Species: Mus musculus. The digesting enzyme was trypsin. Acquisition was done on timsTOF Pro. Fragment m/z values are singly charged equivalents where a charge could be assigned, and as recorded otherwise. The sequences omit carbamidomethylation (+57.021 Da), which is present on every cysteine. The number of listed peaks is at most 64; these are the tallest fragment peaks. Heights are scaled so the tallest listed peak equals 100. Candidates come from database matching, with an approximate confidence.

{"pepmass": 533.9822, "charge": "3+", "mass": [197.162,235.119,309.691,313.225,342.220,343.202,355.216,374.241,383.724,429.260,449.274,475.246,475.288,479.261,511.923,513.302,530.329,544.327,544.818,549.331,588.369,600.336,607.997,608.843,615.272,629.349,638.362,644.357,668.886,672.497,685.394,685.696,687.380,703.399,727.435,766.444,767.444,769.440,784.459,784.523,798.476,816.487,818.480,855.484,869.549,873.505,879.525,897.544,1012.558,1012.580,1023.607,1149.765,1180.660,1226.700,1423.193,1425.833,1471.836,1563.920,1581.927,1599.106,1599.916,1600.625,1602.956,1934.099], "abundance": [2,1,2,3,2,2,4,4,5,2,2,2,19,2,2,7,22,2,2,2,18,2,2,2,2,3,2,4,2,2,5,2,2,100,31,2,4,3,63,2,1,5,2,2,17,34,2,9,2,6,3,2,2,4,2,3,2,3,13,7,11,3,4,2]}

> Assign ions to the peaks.
ion	m/z
y6	703.40
b7	784.46
y8	873.51
b6	727.44
y4	475.29
y5	588.37
a8	869.55
b8	897.54
b5	513.30
b7-H2O 2+	383.72
y7	816.49
y6-H2O	685.39
b6-H2O 2+	355.22
y3	374.24
y11 2+	644.36
b11	1226.70
b3	313.23
y10-NH3 2+	600.34
y8-H2O	855.48
y6-H2O 2+	343.20
y10 2+	608.84
y9 2+	544.33
b8 2+	449.27
b9	1012.56
y13	1471.84
b8-H2O	879.53
b12-H2O 2+	668.89
b7-H2O	766.44
y7-H2O	798.48

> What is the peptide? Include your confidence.
KLAAEK[hydroxyisobutyryl]GIDLTQVK, 90%

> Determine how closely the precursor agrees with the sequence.
The calculated m/z comes out at 533.9821, for an error of +0.3 ppm.

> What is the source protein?
Dihydrolipoyllysine-residue acetyltransferase component of pyruvate dehydrogenase complex, mitochondrial (Dlat, Q8BMF4), residues 358 to 371.

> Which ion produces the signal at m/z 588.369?
It is y5 at m/z 588.369: the last 5 residues (LTQVK), charge 1+.

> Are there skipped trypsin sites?
Yes, 1: after K1.